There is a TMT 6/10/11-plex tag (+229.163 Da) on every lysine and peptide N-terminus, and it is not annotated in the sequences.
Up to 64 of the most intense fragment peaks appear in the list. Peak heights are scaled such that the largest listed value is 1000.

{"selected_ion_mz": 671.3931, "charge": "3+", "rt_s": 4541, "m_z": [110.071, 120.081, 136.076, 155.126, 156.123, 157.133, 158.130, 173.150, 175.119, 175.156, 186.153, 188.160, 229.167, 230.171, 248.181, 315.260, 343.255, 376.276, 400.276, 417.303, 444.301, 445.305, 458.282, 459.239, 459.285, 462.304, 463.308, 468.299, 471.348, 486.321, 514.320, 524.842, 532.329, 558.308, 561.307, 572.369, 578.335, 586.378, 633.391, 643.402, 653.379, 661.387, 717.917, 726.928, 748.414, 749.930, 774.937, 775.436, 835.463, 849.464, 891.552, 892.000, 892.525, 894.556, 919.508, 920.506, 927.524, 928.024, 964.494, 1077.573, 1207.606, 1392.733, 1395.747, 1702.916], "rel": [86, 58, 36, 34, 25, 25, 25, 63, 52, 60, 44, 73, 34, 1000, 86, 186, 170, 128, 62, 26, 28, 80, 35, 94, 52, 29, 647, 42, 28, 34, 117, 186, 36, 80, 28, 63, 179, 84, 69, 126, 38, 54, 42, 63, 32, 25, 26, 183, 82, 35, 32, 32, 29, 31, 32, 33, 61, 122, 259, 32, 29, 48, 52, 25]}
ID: IGNFSTDIKDSK [0.99]
Modifications: only the fixed ones
Matched intensity: 66%
Backbone bonds with an ion: 11 of 11
Organism: Homo sapiens
Precursor neutral mass: 2011.157 Da
Order taken from the database: none
Annotated peaks:
imm F 120.081
cleaved tag 230.171
a1 315.260
b1 343.255
y1 376.276
b2 400.276
y2 463.308
y4²⁺ 468.299
int IK 471.348
a3 486.321
b3 514.320
y5²⁺ 524.842
y3-NH3 561.307
y3 578.335
int DIK 586.378
a4 633.391
b4 661.387
b9²⁺ 717.917
b5 748.414
y9²⁺ 749.930
b10²⁺ 775.436
y11²⁺ 835.463
b6 849.464
b7 964.494
b8 1077.573

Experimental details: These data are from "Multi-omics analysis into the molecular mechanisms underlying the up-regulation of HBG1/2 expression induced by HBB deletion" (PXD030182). Derived from Homo sapiens. FASP trypsin digestion, 6-plex TMT labelling, HPLC peptide fractionation, TiO2 phosphopeptide enrichment; nano-LC (EASY-nLC 1000) C18 gradient with formic acid/acetonitrile, Orbitrap Exploris 480, DDA top-15 HCD. The sample: strain: HUDEP2; material: cells; mixed conditions: wild type and HBB knockout. Proteins were digested with trypsin. Fragmentation was done with HCD.